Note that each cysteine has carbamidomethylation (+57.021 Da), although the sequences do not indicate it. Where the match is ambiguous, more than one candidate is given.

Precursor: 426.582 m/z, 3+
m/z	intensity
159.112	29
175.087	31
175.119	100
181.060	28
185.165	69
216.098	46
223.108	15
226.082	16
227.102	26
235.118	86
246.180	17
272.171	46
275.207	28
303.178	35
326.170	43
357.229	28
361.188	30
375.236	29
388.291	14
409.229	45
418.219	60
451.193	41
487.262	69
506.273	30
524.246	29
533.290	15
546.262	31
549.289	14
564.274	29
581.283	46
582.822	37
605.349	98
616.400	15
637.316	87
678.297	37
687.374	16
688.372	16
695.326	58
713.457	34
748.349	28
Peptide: HPSEIPEVIKK with an M+1 precursor
Match probability: 80%
Close rivals: another sequence or form (prob. 20%)
Precursor neutral mass: 1276.724 Da (M+1 peak)
Annotated peaks: 235.118 -> b2 | 275.207 -> y2 | 357.229 -> y6 2+ | 388.291 -> y3 | 451.193 -> b4 | 546.262 -> b5-H2O | 564.274 -> b5 | 616.400 -> y5 | 713.457 -> y6

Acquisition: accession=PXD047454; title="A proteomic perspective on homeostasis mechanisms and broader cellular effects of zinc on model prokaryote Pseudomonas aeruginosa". Derived from Pseudomonas aeruginosa PAO1. The sample: material: cells; medium: M9 minimal medium; time: 16 h (mid-log phase). Proteins were subjected to digestion with trypsin. Source instrument: Q Exactive.